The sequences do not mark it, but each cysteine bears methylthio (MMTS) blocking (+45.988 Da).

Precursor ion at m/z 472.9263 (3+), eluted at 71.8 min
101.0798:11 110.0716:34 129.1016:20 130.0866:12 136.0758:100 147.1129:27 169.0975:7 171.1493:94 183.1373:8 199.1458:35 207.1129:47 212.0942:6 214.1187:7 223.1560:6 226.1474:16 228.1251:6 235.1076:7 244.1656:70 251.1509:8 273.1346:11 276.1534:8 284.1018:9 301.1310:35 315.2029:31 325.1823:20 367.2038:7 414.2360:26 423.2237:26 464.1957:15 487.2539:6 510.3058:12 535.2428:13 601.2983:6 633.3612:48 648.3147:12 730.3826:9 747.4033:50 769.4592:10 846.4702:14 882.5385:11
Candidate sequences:
- AYYHLLNQVAPK: 99%
Formula: C67H101N17O17; Calculated mass: 1415.7561 Da; Precursor mass error: +0.7 ppm; Matched intensity: 53%; Backbone bonds with an ion: 7 of 11; Observed mass: 1415.757 Da; Order not fixed by the main ion series: A1-Y2, L6-V9
Interpreted peaks:
110.0716	imm H
129.1016	y1-H2O
130.0866	y1-NH3
136.0758	imm Y
147.1129	y1
169.0975	int. AP
207.1129	a2
223.1560	int. HL-CO
235.1076	b2
244.1656	y2
251.1509	int. HL
273.1346	int. YH-CO
301.1310	int. YH
315.2029	y3
464.1957	int. YYH
510.3058	y9^2
648.3147	b5
769.4592	y7
882.5385	y8
Probably co-isolated: VVNPLFEK, 2+, precursor 473.27. Ions: b2 199.1458, y2 276.1534, y3 423.2237, y5 633.3612, y6 747.4033, y7 846.4702

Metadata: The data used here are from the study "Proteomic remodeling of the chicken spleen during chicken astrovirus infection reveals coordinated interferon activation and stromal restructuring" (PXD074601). The origin of the sample is Gallus gallus. Conditions of this sample: strain: specific-pathogen-free White Leghorn; material: spleen; time: 4 days post-infection. Proteins were digested with trypsin. Note that the instrument was Q Exactive.